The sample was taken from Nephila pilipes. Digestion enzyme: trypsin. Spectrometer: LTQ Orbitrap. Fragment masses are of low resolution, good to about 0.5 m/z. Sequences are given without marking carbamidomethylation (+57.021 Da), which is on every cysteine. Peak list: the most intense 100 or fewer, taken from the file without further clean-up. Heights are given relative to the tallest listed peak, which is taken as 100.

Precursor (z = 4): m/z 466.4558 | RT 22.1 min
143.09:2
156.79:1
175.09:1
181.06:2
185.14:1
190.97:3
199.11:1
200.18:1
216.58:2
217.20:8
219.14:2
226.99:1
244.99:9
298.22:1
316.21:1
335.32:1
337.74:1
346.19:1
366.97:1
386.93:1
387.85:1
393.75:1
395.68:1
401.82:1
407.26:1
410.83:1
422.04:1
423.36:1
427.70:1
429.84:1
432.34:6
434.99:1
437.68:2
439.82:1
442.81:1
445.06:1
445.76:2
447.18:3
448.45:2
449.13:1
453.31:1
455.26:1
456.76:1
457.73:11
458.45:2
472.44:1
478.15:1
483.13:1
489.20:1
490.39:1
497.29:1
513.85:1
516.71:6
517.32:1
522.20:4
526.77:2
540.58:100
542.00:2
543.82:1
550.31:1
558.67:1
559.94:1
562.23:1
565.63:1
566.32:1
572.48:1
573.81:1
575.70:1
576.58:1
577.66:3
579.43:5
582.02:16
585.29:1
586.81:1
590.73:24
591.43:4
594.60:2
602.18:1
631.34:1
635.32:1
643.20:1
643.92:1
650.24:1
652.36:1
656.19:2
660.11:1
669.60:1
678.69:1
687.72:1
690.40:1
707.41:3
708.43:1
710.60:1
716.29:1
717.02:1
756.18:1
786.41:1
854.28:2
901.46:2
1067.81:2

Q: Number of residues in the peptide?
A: Residue count: 16.

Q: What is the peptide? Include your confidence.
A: {"DEAKTCDEKPEAGPCR": "firm"}

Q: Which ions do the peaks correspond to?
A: y14^3 540.58; y8^2 457.73; b2 244.99; y3 432.34; y13^3 516.71; y9^2 522.20; b13-H2O^2 707.41; y3^2 216.58

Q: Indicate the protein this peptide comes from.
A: Kunitz-type serine protease inhibitor A (NCL1_58485, A0A8X6TP97), residues 21 to 36.

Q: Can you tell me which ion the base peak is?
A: m/z 540.58, ion y14^3, the last 14 residues (AKTCDEKPEAGPCR), charge 3+.

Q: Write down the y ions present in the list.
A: y3, y8, y9, y13 and y14.

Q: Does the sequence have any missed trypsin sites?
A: n = 1; after K4.